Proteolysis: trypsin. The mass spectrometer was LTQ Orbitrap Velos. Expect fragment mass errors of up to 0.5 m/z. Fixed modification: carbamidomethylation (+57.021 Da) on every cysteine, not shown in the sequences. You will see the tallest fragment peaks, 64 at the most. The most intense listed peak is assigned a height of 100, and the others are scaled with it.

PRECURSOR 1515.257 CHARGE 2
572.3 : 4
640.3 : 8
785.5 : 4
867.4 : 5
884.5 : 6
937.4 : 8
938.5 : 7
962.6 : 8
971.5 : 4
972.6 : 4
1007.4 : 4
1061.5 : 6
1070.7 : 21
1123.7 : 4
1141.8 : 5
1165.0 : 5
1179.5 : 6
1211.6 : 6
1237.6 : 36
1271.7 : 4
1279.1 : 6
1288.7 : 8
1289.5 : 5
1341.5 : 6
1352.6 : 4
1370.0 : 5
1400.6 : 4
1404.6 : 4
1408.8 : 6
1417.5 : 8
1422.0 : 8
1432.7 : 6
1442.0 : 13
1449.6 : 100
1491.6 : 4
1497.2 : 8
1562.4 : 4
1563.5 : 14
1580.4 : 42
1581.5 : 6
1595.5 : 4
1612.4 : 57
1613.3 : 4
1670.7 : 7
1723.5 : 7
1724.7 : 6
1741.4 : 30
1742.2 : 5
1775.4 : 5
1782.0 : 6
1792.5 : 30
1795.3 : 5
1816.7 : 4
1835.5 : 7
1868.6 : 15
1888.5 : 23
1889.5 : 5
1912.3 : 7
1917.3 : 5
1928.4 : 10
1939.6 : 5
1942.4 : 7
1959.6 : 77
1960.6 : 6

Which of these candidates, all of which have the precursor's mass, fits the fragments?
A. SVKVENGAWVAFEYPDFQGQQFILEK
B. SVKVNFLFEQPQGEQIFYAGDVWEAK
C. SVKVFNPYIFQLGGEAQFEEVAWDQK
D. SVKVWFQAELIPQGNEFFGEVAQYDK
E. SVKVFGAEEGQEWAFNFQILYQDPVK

(A)
The b and y ion matches total 19 for A, 6 for B, 3 for C, 4 for D and 3 for E.

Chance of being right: 99%
Peak annotations:
- 640.3: b6-NH3
- 1237.6: y10
- 1288.7: b12
- 1289.5: b12+i
- 1352.6: y11
- 1400.6: b13-NH3
- 1417.5: b13
- 1422.0: y24(2+)
- 1442.0: b25(2+)
- 1449.6: y12
- 1562.4: b14-H2O
- 1563.5: b14-NH3
- 1580.4: b14
- 1581.5: b14+i
- 1595.5: y13-NH3
- 1612.4: y13
- 1613.3: y13+i
- 1723.5: y14-H2O
- 1741.4: y14
- 1742.2: y14+i
- 1792.5: b16
- 1888.5: y15
- 1889.5: y15+i
- 1939.6: b17
- 1959.6: y16
- 1960.6: y16+i